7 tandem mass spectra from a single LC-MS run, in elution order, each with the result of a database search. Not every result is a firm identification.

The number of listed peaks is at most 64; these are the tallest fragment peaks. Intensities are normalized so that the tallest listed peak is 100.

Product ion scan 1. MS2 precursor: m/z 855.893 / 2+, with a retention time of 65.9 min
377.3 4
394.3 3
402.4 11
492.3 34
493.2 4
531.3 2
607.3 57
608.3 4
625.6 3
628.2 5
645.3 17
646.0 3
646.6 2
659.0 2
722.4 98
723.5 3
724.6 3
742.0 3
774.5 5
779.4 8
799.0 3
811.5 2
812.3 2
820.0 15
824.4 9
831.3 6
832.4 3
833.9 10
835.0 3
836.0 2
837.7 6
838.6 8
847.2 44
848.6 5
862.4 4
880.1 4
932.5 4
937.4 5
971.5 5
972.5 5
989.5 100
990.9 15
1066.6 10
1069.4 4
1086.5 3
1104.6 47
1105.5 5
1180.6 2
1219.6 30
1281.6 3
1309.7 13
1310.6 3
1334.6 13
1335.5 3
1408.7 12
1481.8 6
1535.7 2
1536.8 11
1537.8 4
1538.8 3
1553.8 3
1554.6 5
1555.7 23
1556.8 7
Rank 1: [TMT6plex]-FDDN[Deamidated]GTGENEVQR (prob. 99%)
Monoisotopic mass: 1709.7696 Da
Matched intensity: 77%
Taxon: Paratrimastix pyriformis
Neutral mass: 1709.771 Da
Order not fixed by the main ion series: T6-G7
Fragment ions: 989.5 [y9], 722.4 [b4], 607.3 [b3], 1104.6 [y10], 847.2 [precursor-18^2+], 492.3 [b2], 1219.6 [y11], 645.3 [y5], 1334.6 [y12], 1309.7 [b10], 1408.7 [b11], 1536.8 [b12], 402.4 [y3], 1066.6 [b8], 779.4 [b5], 774.5 [y6], 937.4 [b7], 1105.5 [y10 iso1], 971.5 [y9-18], 377.3 [b1], 1537.8 [b12 iso1], 932.5 [y8], 608.3 [b3 iso1], 862.4 [b6-18], 493.2 [b2 iso1], 723.5 [b4 iso1], 1086.5 [y10-18], 1281.6 [a10], 1310.6 [b10 iso1], 1335.5 [y12 iso1], 1180.6 [b9], 531.3 [y4]

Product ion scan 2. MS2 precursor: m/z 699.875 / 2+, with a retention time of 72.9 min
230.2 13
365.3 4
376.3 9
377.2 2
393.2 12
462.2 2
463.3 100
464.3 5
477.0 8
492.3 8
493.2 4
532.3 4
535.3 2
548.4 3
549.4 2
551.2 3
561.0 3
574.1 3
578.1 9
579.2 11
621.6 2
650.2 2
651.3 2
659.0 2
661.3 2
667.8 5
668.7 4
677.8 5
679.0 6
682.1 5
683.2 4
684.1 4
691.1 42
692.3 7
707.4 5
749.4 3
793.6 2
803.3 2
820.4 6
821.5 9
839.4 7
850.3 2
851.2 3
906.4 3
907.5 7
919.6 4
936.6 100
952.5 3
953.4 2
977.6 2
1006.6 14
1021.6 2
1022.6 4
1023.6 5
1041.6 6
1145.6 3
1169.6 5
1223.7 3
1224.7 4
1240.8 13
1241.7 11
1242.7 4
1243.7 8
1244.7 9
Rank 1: [TMT6plex]-YWQNN[Deamidated]SK[TMT6plex] (prob. 99%)
Monoisotopic mass: 1397.7345 Da
Matched intensity: 61%
Taxon: Paratrimastix pyriformis
Neutral mass: 1397.735 Da
Order not fixed by the main ion series: none
Fragment ions: 463.3 [y2], 936.6 [b5], 691.1 [precursor-18^2+], 1006.6 [y6], 393.2 [b1], 579.2 [b2], 821.5 [b4], 578.1 [y3], 376.3 [y1], 692.3 [y4], 820.4 [y5], 464.3 [y2 iso1], 707.4 [b3], 365.3 [a1], 551.2 [a2], 377.2 [y1 iso1]

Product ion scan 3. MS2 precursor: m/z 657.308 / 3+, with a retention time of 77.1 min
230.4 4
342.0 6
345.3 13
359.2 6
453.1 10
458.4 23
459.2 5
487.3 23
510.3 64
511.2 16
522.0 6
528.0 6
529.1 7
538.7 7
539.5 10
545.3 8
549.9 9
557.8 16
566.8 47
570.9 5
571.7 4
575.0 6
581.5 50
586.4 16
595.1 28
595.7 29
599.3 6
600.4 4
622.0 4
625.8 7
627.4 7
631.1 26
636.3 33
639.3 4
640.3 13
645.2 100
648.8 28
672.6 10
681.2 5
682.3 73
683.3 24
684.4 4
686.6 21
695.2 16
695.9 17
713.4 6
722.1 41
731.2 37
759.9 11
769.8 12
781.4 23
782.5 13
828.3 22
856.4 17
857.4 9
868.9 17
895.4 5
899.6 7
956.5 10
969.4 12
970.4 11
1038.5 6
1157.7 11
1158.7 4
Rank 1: FSPRPDDTC[Carbamidomethyl]LVTAGYDR (prob. 85%)
Monoisotopic mass: 1968.9000 Da
Matched intensity: 50%
Taxon: Paratrimastix pyriformis
Neutral mass: 1968.902 Da
Order not fixed by the main ion series: F1-T8, Y15-R17
Fragment ions: 645.2 [b11^2+], 682.3 [y6], 510.3 [y4], 581.5 [y5], 722.1 [b13-18^2+], 731.2 [b13^2+], 595.7 [b10^2+], 683.3 [y6 iso1], 781.4 [y7], 686.6 [b12-18^2+], 511.2 [y4 iso1], 586.4 [b10-18^2+], 695.2 [b12^2+], 782.5 [y7 iso1], 453.1 [y3], 538.7 [b9^2+], 528.0 [y9^2+]

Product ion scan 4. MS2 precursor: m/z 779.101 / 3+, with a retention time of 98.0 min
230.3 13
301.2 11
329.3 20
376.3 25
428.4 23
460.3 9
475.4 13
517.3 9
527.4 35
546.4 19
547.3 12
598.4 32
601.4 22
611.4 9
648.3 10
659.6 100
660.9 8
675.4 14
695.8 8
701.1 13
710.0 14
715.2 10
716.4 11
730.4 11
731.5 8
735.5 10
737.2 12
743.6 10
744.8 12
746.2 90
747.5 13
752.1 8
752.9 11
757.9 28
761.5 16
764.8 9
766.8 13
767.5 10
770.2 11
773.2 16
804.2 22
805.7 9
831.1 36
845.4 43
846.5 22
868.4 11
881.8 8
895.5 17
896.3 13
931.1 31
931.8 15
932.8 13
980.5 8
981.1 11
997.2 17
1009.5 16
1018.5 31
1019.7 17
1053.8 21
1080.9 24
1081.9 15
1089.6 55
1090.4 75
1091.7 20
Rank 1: [TMT6plex]-LEEEDK[TMT6plex]N[Deamidated]TIEEAVK[TMT6plex] (prob. 99%)
Monoisotopic mass: 2334.2775 Da
Matched intensity: 44%
Taxon: Paratrimastix pyriformis
Neutral mass: 2334.281 Da
Order not fixed by the main ion series: K6-N7
Fragment ions: 659.6 [b7^2+], 746.2 [y9^2+], 845.4 [b5], 831.1 [b10^2+], 931.1 [b12^2+], 1018.5 [y7], 376.3 [y1], 846.5 [b5 iso1], 601.4 [b3], 546.4 [y3], 997.2 [y13^2+], 1019.7 [y7 iso1], 895.5 [b11^2+], 773.2 [precursor-18^3+], 675.4 [y4], 710.0 [b8^2+], 766.8 [b9^2+], 475.4 [y2], 730.4 [b4], 980.5 [b13^2+]

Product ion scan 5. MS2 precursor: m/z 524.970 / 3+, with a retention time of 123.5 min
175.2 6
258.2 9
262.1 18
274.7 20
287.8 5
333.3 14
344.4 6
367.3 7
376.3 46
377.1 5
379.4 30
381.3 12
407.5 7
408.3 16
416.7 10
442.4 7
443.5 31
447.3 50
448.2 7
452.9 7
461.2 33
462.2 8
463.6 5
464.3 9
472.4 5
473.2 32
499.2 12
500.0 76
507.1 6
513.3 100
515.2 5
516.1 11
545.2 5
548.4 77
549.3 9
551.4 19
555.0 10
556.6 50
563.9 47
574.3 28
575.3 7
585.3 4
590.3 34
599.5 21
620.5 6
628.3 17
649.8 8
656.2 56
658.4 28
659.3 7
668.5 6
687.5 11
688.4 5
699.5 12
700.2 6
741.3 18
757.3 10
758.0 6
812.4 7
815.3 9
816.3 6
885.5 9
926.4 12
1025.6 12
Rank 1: [TMT6plex]-DAELVQLLQASR with an M+1 precursor (prob. 99%)
Monoisotopic mass: 1570.8882 Da
Matched intensity: 42%
Taxon: Paratrimastix pyriformis
Neutral mass: 1571.888 Da (M+1 peak)
Order not fixed by the main ion series: D1-E3
Fragment ions: 500.0 [b7^2+], 656.2 [b10^2+], 556.6 [b8^2+], 461.2 [y4], 443.5 [b6^2+], 379.4 [b5^2+], 658.4 [b4], 574.3 [y5], 262.1 [y2], 408.3 [y7^2+], 333.3 [y3], 699.5 [b11^2+], 687.5 [y6], 757.3 [b5], 885.5 [b6], 815.3 [y7], 462.2 [y4 iso1], 575.3 [y5 iso1], 659.3 [b4 iso1], 620.5 [b9^2+], 344.4 [y6^2+], 816.3 [y7 iso1], 175.2 [y1], 688.4 [y6 iso1], 287.8 [y5^2+], 545.2 [b3]

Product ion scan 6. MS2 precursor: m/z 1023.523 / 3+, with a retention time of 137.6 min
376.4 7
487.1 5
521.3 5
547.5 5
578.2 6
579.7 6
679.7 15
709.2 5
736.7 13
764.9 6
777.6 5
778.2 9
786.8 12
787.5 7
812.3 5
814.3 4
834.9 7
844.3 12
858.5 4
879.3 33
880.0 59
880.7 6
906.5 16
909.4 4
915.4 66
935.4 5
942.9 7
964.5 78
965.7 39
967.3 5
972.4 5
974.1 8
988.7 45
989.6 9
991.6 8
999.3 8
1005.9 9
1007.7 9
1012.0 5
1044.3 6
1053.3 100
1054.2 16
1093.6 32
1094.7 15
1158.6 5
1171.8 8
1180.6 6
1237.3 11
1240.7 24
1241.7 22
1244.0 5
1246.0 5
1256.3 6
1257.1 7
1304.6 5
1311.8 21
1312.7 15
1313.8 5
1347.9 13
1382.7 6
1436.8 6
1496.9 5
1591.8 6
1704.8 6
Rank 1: [TMT6plex]-AYHEQ[Deamidated]LSVAEITNAAFEPASMMAK[TMT6plex] (prob. 80%)
Neutral mass: 3067.547 Da
Fragment ions: 1053.3 [b17^2+], 964.5 [y7], 915.4 [b15^2+], 988.7 [b16^2+], 879.3 [b14^2+], 1093.6 [y8], 1240.7 [y9], 1241.7 [y9 iso1], 1311.8 [y10 or b22^2+], 1094.7 [y8 iso1], 679.7 [b10^2+], 736.7 [b11^2+], 844.3 [b13^2+], 786.8 [b12^2+], 1237.3 [b21-18^2+], 1005.9 [y17^2+], 778.2 [b12-18^2+], 376.4 [y1], 1180.6 [b20^2+], 1382.7 [y11], 1246.0 [b21^2+], 972.4 [b6], 547.5 [y8^2+], 1158.6 [b8], 487.1 [b6^2+], 1496.9 [y12]

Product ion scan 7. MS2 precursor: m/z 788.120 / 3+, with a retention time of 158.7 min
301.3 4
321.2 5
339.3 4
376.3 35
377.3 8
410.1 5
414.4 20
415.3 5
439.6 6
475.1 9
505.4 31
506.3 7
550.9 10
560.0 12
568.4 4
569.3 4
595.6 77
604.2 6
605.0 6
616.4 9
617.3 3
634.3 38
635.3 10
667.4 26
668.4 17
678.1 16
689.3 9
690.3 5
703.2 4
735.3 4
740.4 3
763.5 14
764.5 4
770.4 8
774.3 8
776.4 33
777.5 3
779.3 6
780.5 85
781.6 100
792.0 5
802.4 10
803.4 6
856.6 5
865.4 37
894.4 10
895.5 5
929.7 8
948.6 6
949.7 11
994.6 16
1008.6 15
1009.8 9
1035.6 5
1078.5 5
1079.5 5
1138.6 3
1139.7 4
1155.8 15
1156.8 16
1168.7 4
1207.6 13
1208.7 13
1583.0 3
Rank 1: [TMT6plex]-ALPGVIPASTAFNLFEQ[Deamidated]K[TMT6plex] (prob. 99%)
Monoisotopic mass: 2361.3350 Da
Matched intensity: 73%
Taxon: Paratrimastix pyriformis
Neutral mass: 2361.338 Da
Order not fixed by the main ion series: P3-G4, P7-A8, T10-A11
Fragment ions: 781.6 [y4], 780.5 [b6], 595.6 [b11-18^2+], 634.3 [y3], 865.4 [b15^2+], 376.3 [y1], 505.4 [y2], 667.4 [b5], 414.4 [b2], 678.1 [b12^2+], 1008.6 [y6], 1155.8 [y7], 763.5 [y4-18], 1208.7 [y8-18], 1207.6 [b11], 560.0 [b10-18^2+], 894.4 [y5], 635.3 [y3 iso1], 475.1 [b8^2+], 1009.8 [y6 iso1], 616.4 [y3-18], 929.7 [b16^2+], 377.3 [y1 iso1], 506.3 [y2 iso1], 948.6 [b8], 895.5 [y5 iso1], 415.3 [b2 iso1], 1035.6 [b9], 568.4 [b4], 301.3 [b1], 1138.6 [y7-17], 1583.0 [y12]

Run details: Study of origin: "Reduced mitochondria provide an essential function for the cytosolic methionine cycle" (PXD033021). Derived from Paratrimastix pyriformis. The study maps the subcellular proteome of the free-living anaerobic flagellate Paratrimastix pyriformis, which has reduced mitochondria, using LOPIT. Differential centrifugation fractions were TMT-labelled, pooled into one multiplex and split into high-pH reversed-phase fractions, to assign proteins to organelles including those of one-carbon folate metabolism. Differential centrifugation fractions (9 pellets plus cytosol); SP3 trypsin digestion; TMT10plex labelling; pooled and high-pH reversed-phase fractionated into 8 fractions; nanoLC on 50 cm EASY-Spray column, Orbitrap Fusion SPS-MS3. Conditions of this sample: material: cells; tmt channels: differential centrifugation subcellular fractions (LOPIT). The peptides result from digestion with trypsin. The peptide ions were fragmented by CID; the mass spectrometer was Orbitrap Fusion. Low-resolution MS/MS; allow 0.5 m/z on fragment masses.